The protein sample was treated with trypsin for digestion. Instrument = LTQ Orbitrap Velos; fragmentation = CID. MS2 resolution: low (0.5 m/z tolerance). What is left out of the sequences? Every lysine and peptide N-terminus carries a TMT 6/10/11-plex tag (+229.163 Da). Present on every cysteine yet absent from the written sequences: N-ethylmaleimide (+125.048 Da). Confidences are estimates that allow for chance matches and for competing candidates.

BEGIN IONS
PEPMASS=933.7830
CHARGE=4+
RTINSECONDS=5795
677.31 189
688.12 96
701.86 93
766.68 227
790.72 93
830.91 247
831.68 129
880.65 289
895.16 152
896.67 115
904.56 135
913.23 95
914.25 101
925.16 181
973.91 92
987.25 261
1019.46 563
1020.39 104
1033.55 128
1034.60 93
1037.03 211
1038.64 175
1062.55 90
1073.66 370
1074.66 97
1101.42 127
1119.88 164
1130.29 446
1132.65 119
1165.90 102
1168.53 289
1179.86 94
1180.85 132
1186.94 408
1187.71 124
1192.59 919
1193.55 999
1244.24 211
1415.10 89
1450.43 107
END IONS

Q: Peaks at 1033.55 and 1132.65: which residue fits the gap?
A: The peaks are 99.10 apart, matching valine (V) with residue mass 99.07.

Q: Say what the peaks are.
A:
790.72,y3
904.56,y4
1033.55,y5
1132.65,y6
688.12,y8++
1037.03,y15++
1101.42,y16++
1165.90,y17++
896.67,y18+++
1019.46,y22+++
1062.55,y23+++
677.31,b4
701.86,b9++
766.68,b10++
830.91,b11++
880.65,b12++
973.91,b14++
1073.66,b16++
1130.29,b17++
1179.86,b18++
1244.24,b19++
1415.10,b22++
1119.88,b25+++
987.25,y14++ or y21+++
1034.60,y5 13C

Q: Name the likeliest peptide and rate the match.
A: NGFEPASLKEEVGEEAIVELVENGKK (99%)

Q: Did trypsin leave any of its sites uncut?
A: 2 left uncut: after K9 and K25.

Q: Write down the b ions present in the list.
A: b4, b9, b10, b11, b12, b14, b16, b17, b18, b19, b22 and b25.

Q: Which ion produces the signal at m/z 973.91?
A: The signal at m/z 973.91 is annotated b14++: the first 14 residues (NGFEPASLKEEVGE), charge 2+.